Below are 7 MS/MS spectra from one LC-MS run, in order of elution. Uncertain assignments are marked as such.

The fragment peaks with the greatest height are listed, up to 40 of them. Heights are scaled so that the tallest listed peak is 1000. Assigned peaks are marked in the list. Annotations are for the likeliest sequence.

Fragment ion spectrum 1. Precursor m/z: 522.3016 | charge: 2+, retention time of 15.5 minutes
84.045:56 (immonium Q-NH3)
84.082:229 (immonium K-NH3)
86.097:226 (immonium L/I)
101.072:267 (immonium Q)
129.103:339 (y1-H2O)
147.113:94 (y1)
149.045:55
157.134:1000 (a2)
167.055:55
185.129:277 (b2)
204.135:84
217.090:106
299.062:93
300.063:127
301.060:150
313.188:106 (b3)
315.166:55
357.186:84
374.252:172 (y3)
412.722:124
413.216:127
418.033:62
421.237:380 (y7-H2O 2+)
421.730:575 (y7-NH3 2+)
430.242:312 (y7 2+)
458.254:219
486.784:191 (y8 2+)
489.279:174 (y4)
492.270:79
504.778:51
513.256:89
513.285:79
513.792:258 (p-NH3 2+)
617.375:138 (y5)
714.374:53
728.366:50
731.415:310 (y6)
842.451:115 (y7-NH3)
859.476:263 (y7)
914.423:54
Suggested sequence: AIQNKDRAK [99%]
Formula: C43H78N16O14 | Calculated mass: 1042.5883 Da | Organism: Mus musculus | Neutral mass: 1042.589 Da

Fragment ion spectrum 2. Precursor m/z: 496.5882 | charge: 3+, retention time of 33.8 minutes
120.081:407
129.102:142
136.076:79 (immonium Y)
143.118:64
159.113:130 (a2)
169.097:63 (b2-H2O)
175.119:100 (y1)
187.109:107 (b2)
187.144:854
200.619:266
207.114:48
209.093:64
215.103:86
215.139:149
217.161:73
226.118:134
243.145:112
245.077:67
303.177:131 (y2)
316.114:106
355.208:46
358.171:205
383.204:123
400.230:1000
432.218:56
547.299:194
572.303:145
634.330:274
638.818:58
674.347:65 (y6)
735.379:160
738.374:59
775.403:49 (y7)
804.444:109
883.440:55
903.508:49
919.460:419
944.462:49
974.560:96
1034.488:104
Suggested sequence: SVSLYYTGEKGQR [90%]
Formula: C65H102N18O22 | Calculated mass: 1486.7416 Da | Organism: Mus musculus | Neutral mass: 1486.743 Da

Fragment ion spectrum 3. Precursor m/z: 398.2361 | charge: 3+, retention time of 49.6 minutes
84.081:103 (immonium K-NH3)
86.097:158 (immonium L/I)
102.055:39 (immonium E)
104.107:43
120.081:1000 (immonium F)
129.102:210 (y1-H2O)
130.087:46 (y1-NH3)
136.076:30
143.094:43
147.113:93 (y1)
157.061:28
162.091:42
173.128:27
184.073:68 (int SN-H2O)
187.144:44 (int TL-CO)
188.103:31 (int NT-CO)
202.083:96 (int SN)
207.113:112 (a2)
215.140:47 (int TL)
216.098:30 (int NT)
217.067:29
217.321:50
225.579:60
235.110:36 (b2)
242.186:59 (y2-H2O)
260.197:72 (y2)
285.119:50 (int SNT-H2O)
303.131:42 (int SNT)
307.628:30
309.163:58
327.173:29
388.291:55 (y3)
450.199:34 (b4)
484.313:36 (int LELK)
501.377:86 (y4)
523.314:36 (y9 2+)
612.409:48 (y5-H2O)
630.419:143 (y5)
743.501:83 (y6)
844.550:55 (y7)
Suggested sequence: FSNTLELKLK [99%]
Formula: C55H93N13O16 | Calculated mass: 1191.6863 Da | Organism: Mus musculus | Neutral mass: 1191.686 Da

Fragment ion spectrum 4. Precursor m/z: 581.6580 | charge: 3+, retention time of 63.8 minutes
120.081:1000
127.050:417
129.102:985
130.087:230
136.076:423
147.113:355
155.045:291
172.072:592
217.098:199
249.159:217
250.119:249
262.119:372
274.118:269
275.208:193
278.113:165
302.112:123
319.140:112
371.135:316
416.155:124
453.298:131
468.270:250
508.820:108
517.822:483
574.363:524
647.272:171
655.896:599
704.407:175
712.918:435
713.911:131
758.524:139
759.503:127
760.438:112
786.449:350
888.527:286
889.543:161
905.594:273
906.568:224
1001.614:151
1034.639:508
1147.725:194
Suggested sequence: unknown
Neutral mass: 1741.952 Da

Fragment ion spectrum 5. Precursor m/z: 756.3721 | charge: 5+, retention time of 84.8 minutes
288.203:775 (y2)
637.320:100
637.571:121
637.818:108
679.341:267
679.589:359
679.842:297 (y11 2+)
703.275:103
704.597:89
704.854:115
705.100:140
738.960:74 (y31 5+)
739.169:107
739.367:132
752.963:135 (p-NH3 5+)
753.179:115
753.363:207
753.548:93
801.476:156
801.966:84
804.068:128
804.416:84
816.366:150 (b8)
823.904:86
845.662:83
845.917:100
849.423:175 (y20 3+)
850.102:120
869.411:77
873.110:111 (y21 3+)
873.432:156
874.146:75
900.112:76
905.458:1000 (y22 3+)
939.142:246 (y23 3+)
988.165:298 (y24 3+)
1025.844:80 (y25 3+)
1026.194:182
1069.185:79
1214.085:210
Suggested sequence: SPTNSSEIFTPAHEENVRFIYEAWQGVERDLR [90%]
Formula: C167H249N47O54 | Calculated mass: 3776.8183 Da | Organism: Mus musculus | Neutral mass: 3776.824 Da

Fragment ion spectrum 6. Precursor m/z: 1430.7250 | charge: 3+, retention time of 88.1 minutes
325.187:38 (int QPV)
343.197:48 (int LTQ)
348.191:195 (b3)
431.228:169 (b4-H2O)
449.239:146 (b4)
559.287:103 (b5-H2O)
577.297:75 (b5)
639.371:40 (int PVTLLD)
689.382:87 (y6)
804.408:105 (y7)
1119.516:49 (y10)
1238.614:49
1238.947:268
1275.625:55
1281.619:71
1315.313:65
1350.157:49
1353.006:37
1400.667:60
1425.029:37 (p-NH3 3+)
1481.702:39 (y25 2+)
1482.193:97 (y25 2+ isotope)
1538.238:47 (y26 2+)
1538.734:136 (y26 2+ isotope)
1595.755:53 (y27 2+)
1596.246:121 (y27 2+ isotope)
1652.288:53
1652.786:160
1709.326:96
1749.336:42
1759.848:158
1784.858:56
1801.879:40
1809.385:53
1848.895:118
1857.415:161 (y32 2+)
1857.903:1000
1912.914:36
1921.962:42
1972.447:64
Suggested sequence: SFLTQPVTLLDIYTHWQQTSELGQKQKAEDDETLQAK [90%]
Formula: C190H297N49O64 | Calculated mass: 4289.1492 Da | Organism: Mus musculus | Neutral mass: 4289.153 Da

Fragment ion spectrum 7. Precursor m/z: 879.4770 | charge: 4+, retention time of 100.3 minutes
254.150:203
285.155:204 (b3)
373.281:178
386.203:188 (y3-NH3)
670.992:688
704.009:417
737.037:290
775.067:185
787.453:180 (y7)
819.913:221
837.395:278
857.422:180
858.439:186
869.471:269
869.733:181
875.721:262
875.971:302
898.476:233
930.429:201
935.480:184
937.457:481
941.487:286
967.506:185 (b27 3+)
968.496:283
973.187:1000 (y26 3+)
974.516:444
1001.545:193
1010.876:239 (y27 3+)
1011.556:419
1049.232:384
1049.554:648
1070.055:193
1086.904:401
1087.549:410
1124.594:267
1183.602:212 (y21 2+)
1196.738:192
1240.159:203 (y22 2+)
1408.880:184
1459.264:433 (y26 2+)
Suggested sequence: VNASLLPQNVLDLHGLHVDEAIEHLTAVLQQK [60%] or anything else [40%]
Neutral mass: 3513.879 Da

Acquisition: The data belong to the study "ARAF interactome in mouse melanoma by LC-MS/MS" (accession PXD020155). Sample from Mus musculus. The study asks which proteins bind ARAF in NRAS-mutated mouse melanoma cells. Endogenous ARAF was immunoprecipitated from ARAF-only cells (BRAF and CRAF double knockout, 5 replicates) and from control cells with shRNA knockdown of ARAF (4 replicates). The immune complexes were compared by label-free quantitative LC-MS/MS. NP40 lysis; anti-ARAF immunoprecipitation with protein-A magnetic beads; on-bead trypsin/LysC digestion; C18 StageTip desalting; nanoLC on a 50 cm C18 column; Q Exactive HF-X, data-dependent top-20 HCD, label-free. Experimental condition: strain: NRAS-mutated mouse melanoma cells; material: cultured melanoma cells; medium: HAM F-12 with 10% fetal bovine serum; extract: anti-ARAF immunoprecipitation, on-bead tryptic digest. The proteins underwent trypsin digestion. Peptides were fragmented with HCD and the spectra were recorded on Q Exactive HF-X.